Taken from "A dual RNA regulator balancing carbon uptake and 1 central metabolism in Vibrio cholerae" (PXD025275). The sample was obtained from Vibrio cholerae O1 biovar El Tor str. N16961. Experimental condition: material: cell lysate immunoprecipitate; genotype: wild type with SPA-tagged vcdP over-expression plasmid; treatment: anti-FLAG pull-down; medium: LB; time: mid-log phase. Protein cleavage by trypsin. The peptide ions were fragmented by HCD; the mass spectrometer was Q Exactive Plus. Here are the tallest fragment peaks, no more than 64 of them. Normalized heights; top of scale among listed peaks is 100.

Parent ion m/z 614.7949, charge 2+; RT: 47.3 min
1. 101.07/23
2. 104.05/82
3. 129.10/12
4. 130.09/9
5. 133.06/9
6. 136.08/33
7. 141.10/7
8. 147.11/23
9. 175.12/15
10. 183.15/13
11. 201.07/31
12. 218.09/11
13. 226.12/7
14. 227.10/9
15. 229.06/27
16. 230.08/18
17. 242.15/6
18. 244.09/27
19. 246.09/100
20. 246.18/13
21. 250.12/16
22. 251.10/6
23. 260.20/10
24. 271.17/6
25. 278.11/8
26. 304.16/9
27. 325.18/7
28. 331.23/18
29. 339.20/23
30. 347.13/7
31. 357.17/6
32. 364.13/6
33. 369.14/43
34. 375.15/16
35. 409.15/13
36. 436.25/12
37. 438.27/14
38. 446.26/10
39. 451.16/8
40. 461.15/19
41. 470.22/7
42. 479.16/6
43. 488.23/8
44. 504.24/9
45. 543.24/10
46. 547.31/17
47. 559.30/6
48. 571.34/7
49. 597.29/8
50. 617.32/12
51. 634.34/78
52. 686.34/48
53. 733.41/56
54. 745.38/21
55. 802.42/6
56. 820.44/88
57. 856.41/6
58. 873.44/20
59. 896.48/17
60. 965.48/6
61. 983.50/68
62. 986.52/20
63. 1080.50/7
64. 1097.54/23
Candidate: MNYSVSTDALK
Confidence: 99%
Alternatives: none close
Intensity explained: 57% | Bond coverage: 10 of 10 | Protein: Oxidoreductase, short-chain dehydrogenase/reductase family (VC_1059, Q9KT46) | Location: 1-11 | Observed mass: 1227.575 Da
Assignments: 104.05 is imm(M), 129.10 is y1-H2O, 130.09 is y1-NH3, 136.08 is imm(Y), 147.11 is y1, 218.09 is a2, 229.06 is b2-NH3, 246.09 is b2, 250.12 is internal NY-CO, 251.10 is internal YS, 260.20 is y2, 278.11 is internal NY, 331.23 is y3, 375.15 is internal STDA, 409.15 is b3, 446.26 is y4, 479.16 is b4-NH3, 547.31 is y5, 634.34 is y6, 733.41 is y7, 820.44 is y8, 983.50 is y9, 1097.54 is y10